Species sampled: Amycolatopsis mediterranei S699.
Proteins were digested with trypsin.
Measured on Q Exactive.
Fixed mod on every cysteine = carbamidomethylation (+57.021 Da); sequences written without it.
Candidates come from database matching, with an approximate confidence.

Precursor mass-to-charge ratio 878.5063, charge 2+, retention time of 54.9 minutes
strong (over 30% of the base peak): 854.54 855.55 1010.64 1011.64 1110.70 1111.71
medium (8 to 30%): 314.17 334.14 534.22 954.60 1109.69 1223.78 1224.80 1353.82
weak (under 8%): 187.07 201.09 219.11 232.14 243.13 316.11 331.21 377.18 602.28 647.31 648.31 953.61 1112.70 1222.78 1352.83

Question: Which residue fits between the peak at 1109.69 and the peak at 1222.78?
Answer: The match is leucine or isoleucine (L/I): gap 113.09, residue mass 113.08.

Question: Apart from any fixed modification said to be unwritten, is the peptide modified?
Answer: The answer is no.

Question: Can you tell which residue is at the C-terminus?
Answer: Arginine, written R.

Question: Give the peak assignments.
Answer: y8 (854.54); y10 (1010.64); b3 (334.14); y11 (1109.69); int(AEL) (314.17); b5 (534.22); int(DAE) (316.11); b2 (219.11); y12 (1222.78); y9 (953.61); y3 (331.21); y2 (232.14); b6 (647.31)

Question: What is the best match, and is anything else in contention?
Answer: FADAELVGVPTILVVGR, 0.99

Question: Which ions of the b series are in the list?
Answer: b2, b3, b5 and b6.